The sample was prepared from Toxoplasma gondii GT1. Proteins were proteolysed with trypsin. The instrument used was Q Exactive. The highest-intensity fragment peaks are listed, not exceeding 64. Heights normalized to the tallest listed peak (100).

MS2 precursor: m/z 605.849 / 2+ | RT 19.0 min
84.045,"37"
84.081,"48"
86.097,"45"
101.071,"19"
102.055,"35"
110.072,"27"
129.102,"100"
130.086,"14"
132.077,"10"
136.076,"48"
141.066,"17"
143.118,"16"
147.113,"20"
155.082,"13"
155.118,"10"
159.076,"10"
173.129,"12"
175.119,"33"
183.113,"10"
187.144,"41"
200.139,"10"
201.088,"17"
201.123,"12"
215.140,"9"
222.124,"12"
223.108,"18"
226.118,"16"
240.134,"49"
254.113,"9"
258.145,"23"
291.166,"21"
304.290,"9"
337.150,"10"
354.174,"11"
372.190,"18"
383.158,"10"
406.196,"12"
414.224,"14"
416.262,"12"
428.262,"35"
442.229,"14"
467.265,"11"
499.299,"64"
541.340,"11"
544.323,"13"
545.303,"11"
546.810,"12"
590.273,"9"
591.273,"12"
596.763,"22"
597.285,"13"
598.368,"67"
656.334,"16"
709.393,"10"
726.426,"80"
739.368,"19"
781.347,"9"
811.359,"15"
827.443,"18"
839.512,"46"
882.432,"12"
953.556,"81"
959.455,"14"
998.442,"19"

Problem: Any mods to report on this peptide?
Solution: Modifications to report: none.

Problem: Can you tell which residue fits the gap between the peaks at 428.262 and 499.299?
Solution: The gap is 71.037, which matches alanine (A), residue mass 71.037.

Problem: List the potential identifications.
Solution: EKNLQVAGPVR
Assignment confidence: 99%

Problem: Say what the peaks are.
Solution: 84.045 (imm. E-H2O), 84.081 (imm. K-NH3), 86.097 (imm. L/I), 101.071 (imm. Q), 102.055 (a1), 155.082 (int GP), 175.119 (y1), 226.118 (int AGP), 240.134 (b2-H2O), 258.145 (b2), 354.174 (b3-H2O), 372.190 (b3), 428.262 (y4), 467.265 (b4-H2O), 499.299 (y5), 598.368 (y6), 726.426 (y7), 839.512 (y8), 953.556 (y9)

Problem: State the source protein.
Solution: Ribosomal protein RPS20 (TGGT1_223050, S7UL41), residues 159 to 169.

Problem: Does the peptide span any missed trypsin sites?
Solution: Yes, 1; the enzyme did not cut after K2.

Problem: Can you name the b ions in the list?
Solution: b2 and b3.

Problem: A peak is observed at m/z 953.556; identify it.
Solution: m/z 953.556, ion y9, the last 9 residues (NLQVAGPVR), charge 1+.